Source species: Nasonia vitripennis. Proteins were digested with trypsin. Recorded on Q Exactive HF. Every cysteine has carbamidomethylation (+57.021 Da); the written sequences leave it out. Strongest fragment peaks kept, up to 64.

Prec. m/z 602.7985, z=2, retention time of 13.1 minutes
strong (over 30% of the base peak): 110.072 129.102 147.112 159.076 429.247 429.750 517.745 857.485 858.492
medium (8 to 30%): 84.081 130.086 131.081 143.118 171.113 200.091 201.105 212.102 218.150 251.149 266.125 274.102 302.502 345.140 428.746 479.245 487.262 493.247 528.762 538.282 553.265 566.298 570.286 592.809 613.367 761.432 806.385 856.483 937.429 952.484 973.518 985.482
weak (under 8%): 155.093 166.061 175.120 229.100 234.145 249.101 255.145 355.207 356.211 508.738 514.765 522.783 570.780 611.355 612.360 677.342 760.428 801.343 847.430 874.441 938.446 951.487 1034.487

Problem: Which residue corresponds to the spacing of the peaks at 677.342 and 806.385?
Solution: They sit 129.043 apart, and that matches glutamate (E) (residue mass 129.043).

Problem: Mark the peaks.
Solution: 147.112 -> y1 +K, 234.145 -> y2 +S, 677.342 -> y6, 806.385 -> y7 +E, 937.429 -> y8 +M, 1034.487 -> y9 +P, 517.745 -> y9^2+, 553.265 -> y10^2+ +A, 171.113 -> b2 +VA, 129.102 -> y1-H2O, 130.086 -> y1-NH3, 508.738 -> y9-H2O^2+, 143.118 -> a2, 84.081 -> Imm-K-NH3

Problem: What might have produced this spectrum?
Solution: VAPMEDAKESK, probability 0.99

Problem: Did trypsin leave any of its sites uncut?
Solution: 1 missed: after K8.